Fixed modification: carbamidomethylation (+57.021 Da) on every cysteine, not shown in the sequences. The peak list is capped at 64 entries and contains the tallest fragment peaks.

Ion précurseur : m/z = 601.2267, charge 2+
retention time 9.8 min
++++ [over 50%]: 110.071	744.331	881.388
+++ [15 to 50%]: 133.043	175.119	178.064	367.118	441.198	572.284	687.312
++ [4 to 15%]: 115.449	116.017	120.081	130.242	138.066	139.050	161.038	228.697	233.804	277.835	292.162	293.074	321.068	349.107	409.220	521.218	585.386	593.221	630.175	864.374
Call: CCHGDYSFR
Est. probability: 0.99
Molecular formula: C49H68N16O16S2 | Monoisotopic mass: 1200.4441 Da | Precursor error: -4.3 ppm | Matched intensity: 72% | Backbone bonds with an ion: 7 of 8 | From protein: Complement C1q tumor necrosis factor-related protein 3 (C1QTNF3, Q9BXJ4) | Species: Homo sapiens | Observed mass: 1200.439 Da | Residues the ladder does not order: S7-F8
Annotated peaks:
110.07	imm(H)
120.08	imm(F)
133.04	a1
175.12	y1
293.07	a2
321.07	b2
409.22	y3
441.20	y7^2
521.22	y8^2
572.28	y4
630.18	b5
687.31	y5
744.33	y6
881.39	y7

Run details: Source species: Homo sapiens. Conditions of this sample: strain: TC-71; material: extracellular vesicles from cell culture medium; health: Ewing sarcoma; medium: IMDM with 10% vesicle-depleted fetal bovine serum; time: 24 h conditioning; extract: RIPA lysate, tryptic digest. Cleaved with trypsin. Instrument used: Q Exactive.